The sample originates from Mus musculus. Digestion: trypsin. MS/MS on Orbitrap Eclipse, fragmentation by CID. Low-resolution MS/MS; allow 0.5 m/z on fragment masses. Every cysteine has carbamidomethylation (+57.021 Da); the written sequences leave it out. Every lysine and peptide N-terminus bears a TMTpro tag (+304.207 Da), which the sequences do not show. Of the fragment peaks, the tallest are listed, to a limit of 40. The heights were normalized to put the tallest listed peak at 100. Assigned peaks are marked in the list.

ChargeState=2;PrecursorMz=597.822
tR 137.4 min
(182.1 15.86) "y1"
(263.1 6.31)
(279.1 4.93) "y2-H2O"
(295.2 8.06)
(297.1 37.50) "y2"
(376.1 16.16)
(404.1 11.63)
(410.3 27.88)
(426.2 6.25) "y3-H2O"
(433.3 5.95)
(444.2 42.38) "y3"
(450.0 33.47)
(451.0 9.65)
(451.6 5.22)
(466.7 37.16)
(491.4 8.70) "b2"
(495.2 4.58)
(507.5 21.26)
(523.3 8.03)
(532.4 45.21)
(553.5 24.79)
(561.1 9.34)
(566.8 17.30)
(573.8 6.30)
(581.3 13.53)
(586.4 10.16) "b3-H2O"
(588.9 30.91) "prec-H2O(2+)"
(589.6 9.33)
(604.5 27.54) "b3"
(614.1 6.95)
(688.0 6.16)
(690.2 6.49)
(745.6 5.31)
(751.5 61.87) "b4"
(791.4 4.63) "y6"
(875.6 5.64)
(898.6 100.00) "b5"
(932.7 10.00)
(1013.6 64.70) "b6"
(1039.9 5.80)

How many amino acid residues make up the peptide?
Residues: 7.

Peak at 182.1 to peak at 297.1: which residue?
The difference is 115.0, which corresponds to aspartate (D), residue mass 115.0.

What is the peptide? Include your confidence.
VSIFFDY, probability 99%